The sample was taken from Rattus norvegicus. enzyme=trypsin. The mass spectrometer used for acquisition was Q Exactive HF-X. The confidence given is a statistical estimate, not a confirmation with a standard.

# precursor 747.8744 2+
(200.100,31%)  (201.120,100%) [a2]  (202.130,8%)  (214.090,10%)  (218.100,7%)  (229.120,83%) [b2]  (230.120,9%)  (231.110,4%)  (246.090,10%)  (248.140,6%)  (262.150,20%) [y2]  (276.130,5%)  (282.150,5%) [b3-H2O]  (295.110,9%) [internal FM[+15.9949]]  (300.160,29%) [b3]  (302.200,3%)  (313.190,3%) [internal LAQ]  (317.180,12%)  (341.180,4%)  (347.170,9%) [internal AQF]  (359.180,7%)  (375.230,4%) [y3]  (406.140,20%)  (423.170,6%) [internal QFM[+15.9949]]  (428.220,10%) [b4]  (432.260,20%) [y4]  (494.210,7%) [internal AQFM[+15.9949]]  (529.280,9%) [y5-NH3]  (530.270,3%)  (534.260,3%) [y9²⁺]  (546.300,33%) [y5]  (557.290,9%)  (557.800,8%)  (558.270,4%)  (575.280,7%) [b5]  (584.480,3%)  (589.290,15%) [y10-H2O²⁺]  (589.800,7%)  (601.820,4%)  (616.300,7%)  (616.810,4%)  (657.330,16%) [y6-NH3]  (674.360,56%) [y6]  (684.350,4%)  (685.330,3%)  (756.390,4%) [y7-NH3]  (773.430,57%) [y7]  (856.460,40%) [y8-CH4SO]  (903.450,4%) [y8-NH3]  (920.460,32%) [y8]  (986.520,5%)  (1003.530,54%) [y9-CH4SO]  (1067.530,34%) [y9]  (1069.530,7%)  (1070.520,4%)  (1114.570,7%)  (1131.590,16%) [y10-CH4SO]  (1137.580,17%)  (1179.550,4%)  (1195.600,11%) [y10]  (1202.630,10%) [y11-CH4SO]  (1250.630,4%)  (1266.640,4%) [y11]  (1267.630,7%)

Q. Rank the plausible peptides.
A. DLAQFM[+15.9949]VQNGLSR
Probability: 0.99
Lower-ranked matches: nothing close

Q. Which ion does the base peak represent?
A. Peak m/z 201.120 -> a2: the first 2 residues (DL), charge 1+, minus CO.